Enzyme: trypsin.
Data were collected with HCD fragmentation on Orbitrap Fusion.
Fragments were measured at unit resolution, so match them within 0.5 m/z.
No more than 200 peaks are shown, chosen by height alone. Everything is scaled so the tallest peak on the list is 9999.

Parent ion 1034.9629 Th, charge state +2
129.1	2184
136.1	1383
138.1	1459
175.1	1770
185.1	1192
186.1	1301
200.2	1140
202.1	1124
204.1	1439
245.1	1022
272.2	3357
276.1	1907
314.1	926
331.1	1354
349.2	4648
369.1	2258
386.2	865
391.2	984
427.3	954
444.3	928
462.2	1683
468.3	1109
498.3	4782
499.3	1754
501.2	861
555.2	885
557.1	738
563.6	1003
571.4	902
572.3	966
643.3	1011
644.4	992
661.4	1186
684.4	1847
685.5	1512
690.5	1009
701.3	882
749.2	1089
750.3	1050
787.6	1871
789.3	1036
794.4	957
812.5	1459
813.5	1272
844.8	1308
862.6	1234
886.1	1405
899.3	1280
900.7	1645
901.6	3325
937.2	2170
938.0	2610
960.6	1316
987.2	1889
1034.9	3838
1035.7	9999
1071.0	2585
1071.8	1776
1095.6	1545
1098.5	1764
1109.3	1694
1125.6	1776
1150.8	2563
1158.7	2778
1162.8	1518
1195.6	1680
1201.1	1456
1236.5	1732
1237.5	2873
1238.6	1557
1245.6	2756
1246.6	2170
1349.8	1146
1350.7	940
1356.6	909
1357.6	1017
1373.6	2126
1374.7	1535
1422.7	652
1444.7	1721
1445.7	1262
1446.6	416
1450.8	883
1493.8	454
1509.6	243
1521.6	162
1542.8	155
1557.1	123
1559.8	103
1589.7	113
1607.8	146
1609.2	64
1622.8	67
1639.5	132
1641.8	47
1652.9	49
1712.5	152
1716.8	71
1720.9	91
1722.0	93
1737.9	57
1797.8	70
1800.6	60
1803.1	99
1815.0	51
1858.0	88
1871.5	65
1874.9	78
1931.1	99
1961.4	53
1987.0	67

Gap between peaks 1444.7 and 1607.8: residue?
The difference is 163.1, which corresponds to tyrosine (Y), residue mass 163.1.

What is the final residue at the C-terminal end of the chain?
Arginine, symbol R.

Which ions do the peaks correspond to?
175.1 is y1 | 272.2 is y2 | 498.3 is y4 | 684.4 is y5 | 812.5 is y6 | 1158.7 is y9 | 1245.6 is y10 | 1373.6 is y11 | 1444.7 is y12 | 1607.8 is y13 | 202.1 is b2 | 349.2 is b3 | 462.2 is b4 | 1797.8 is b15 | 794.4 is y6-H2O | 1356.6 is y11-NH3 | 1589.7 is y13-H2O | 185.1 is b2-NH3 | 331.1 is b3-H2O | 444.3 is b4-H2O | 1357.6 is a12 | 136.1 is Imm-Y | 499.3 is y4 iso1 | 1246.6 is y10 iso1 | 1374.7 is y11 iso1 | 1445.7 is y12 iso1

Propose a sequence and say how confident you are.
NSFLYAQSCQDQWPEPR
Conf.: almost certain, 99%

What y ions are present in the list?
y1, y2, y4, y5, y6, y9, y10, y11, y12 and y13.

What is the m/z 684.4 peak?
The signal at m/z 684.4 corresponds to y5, namely the last 5 residues (WPEPR), charge 1+.

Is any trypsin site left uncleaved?
No missed cleavages.

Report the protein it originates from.
Actin filament-associated protein 1-like 1 (Afap1l1, Q8BZI0), residues 539 to 555.